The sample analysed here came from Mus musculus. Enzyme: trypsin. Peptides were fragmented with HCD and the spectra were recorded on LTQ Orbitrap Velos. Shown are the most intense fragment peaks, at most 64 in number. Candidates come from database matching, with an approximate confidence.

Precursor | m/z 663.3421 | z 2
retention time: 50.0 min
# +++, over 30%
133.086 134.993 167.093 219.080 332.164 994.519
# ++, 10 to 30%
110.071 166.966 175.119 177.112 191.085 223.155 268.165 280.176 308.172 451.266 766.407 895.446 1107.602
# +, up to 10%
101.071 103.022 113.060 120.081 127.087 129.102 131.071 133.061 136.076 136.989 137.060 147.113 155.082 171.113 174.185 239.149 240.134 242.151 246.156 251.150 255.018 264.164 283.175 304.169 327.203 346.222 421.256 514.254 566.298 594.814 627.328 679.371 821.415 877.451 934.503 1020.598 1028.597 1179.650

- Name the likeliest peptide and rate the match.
  M[+15.9949]ALVESLDYLR
Conf.: 99%
Runners-up: -

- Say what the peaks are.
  [(219.080, "b2"), (994.519, "y8"), (332.164, "b3"), (895.446, "y7"), (451.266, "y3"), (191.085, "a2"), (766.407, "y6"), (175.119, "y1"), (1107.602, "y9"), (268.165, "b3-CH4SO"), (304.169, "a3"), (877.451, "y7-H2O"), (566.298, "y4"), (136.076, "imm. Y"), (679.371, "y5"), (155.082, "b2-CH4SO")]

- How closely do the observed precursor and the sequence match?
  Since the calculated m/z is 663.3421, the error works out to 0.0 ppm.

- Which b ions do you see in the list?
  b2 and b3.